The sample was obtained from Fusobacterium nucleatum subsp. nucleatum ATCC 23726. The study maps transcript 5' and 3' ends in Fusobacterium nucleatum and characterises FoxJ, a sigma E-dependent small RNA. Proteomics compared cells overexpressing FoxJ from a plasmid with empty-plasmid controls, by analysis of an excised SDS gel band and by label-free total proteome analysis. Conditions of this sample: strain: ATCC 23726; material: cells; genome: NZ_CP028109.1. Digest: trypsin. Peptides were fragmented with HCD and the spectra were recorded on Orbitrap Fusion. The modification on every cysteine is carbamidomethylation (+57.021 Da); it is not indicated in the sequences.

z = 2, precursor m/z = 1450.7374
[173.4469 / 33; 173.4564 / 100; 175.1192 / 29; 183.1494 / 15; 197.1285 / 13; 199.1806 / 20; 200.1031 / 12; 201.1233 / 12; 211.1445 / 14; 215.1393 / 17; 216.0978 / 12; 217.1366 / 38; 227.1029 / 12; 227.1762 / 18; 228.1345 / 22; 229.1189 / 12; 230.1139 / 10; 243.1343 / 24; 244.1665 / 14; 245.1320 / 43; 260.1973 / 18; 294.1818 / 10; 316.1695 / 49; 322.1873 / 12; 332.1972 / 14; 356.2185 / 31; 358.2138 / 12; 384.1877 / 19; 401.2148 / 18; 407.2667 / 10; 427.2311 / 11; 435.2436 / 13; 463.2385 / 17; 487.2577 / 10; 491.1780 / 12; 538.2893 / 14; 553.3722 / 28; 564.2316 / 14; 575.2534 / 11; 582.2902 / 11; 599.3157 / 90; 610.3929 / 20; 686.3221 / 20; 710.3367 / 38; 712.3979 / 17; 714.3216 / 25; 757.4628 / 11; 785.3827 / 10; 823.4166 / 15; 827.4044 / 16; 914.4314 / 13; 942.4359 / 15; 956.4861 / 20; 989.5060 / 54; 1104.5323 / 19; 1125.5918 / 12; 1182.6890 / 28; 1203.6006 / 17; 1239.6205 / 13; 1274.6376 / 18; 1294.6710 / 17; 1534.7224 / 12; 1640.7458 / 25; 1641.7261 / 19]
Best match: AGADYVHIDVMDGQFVPNLTFGPPVIK
Certainty: fairly confident
Molecular formula: C134H202N32O38S
Calculated monoisotopic mass: 2899.4579 Da
Error: +0.8 ppm
Bonds covered: 9 of 26
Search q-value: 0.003
Organism: Fusobacterium nucleatum
Precursor neutral mass: 2899.460 Da
Residues whose order the peaks leave open: A1-A3, D4-H7, V10-V16, P17-T20, P23-V25, I26-K27
Ions assigned:
1182.6890	y11
553.3722	y5
714.3216	b7
686.3221	a7
610.3929	y6
260.1973	y2
827.4044	b8
942.4359	b9
200.1031	b3
757.4628	y7